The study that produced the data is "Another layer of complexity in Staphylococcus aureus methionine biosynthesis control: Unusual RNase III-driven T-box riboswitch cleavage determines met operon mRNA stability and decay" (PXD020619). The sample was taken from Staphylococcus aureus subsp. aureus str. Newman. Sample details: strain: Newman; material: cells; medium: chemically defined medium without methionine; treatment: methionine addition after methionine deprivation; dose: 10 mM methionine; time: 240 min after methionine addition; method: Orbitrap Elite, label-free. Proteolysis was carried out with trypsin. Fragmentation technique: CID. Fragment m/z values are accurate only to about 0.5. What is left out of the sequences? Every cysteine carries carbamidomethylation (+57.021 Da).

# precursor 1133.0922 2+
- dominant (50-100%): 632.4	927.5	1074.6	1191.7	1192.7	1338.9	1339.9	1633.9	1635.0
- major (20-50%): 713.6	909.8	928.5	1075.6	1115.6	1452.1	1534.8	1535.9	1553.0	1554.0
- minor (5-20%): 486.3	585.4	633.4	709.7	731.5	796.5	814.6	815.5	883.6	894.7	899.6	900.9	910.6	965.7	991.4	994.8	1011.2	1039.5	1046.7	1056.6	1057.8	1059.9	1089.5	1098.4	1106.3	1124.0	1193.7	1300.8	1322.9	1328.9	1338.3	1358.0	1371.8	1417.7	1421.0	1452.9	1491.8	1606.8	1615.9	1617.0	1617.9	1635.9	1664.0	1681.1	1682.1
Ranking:
1. LGNYHQTIFPEAYVPFLQK (near certain)
Modified residues: none | Elemental formula: C109H157N25O28 | Calculated monoisotopic mass: 2264.1630 Da | Error: +3.0 ppm | Source protein: Uncharacterized protein (NWMN_2335, A0A0H3KAC0) | Species: Staphylococcus aureus | Observed mass: 2264.170 Da | Stretches of unproven order: L1-N3, P10-E11, P15-K19
Annotated peaks: 632.4 -> y5, 731.5 -> y6, 894.7 -> y7, 965.7 -> y8, 1191.7 -> y10, 1338.9 -> y11, 1452.1 -> y12, 1553.0 -> y13, 1681.1 -> y14, 909.8 -> y15++, 991.4 -> y16++, 585.4 -> b5, 814.6 -> b7, 927.5 -> b8, 1074.6 -> b9, 1300.8 -> b11, 1371.8 -> b12, 1534.8 -> b13, 1633.9 -> b14, 1535.9 -> y13-NH3, 1664.0 -> y14-NH3, 796.5 -> b7-H2O, 1056.6 -> b9-H2O, 1057.8 -> b9-NH3, 1615.9 -> b14-H2O, 1617.0 -> b14-NH3, 899.6 -> a8, 713.6 -> b6 or y6-H2O, 1124.0 -> parent-H2O++, 633.4 -> y5 isotope, 815.5 -> b7 isotope, 928.5 -> b8 isotope, 1075.6 -> b9 isotope, 1192.7 -> y10 isotope, 1339.9 -> y11 isotope, 1452.9 -> y12 isotope, 1554.0 -> y13 isotope, 1617.9 -> b14-NH3 isotope, 1635.0 -> b14 isotope, 1682.1 -> y14 isotope